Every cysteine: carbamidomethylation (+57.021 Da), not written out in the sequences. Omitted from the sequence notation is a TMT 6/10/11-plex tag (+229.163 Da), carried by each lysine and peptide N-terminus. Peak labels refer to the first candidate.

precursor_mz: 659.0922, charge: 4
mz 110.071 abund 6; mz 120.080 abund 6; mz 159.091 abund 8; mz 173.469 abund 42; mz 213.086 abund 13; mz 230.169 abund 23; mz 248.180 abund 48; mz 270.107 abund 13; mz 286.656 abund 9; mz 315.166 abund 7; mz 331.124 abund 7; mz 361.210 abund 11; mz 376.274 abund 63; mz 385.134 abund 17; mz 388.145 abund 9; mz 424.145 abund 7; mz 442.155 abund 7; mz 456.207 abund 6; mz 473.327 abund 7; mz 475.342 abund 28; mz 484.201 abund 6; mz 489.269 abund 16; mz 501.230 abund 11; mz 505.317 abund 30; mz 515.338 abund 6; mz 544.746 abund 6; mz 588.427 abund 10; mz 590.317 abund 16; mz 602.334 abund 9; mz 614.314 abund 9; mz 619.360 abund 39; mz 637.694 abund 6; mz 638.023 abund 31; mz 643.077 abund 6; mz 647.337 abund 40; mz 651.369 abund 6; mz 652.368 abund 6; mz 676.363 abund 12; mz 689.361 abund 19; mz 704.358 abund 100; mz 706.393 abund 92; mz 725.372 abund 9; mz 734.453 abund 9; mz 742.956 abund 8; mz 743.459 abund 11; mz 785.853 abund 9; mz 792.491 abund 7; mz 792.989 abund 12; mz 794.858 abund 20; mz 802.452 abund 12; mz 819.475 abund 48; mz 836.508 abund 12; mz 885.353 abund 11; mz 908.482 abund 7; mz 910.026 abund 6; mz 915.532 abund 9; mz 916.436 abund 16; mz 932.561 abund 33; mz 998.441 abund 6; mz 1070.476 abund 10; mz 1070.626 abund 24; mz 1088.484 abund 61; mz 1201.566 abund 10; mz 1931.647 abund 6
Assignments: 376.27: y(1) +K | 505.32: y(2) +E | 619.36: y(3) +N | 706.39: y(4) +S | 819.48: y(5) +L | 932.56: y(6) +L | 361.21: b(1) +M | 489.27: b(2) +Q | 590.32: b(3) +T | 647.34: b(4) +G | 704.36: b(5) +G | 916.44: b(7) +PD | 1088.48: b(9) +GD | 1201.57: b(10) +L | 602.33: y(3)-NH3 | 689.36: y(4)-NH3 | 802.45: y(5)-NH3 | 915.53: y(6)-NH3 | 1070.48: b(9)-H2O | 676.36: a(5) | 213.09: int. PD | 270.11: int. GPD | 315.17: int. LSN | 331.12: int. SNE | 385.13: int. PDGD | 388.15: int. GSNE | 230.17: tag ion
Likeliest peptide: MQTGGPDGDLGSNEILLSNEK
Probability: 99%
Competing matches: none
Modified residues: only the fixed ones
Formula: C105[13C]8H187N27[15N]2O40S
Calculated mass: 2632.3420 Da
Error: -0.9 ppm
Source protein: NAD-specific glutamate dehydrogenase (CTHT_0027020, G0S6V6)
Taxon: Chaetomium thermophilum
Order not shown by the fragments: P6-D7, G8-D9, G11-I15

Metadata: The sample was obtained from Thermochaetoides thermophila. Recorded for this sample: strain: CGMCC 3.17990; material: mycelium; medium: CCM medium; time: 3 days growth; temperature: 30, 50 and 55 °C mixed in one TMT set; fraction: 8. Protease used: trypsin. The mass spectrometer used was Q Exactive Plus, with HCD as the fragmentation method.